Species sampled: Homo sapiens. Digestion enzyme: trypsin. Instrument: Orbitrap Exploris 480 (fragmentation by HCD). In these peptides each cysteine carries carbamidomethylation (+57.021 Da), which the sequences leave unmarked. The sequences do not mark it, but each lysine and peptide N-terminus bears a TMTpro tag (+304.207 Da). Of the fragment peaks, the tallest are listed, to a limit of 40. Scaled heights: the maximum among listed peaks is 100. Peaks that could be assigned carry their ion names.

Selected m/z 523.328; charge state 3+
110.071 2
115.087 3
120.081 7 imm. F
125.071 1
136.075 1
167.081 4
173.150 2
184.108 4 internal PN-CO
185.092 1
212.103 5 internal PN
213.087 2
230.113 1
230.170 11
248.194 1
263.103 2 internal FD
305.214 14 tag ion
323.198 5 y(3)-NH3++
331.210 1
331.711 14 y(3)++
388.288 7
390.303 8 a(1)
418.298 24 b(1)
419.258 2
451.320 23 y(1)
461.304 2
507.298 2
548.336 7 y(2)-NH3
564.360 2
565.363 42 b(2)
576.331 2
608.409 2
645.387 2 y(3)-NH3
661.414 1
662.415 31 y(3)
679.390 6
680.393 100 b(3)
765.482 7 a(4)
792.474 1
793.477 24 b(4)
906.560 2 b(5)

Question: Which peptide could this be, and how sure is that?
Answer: {"IFDLLPNK": "99%"}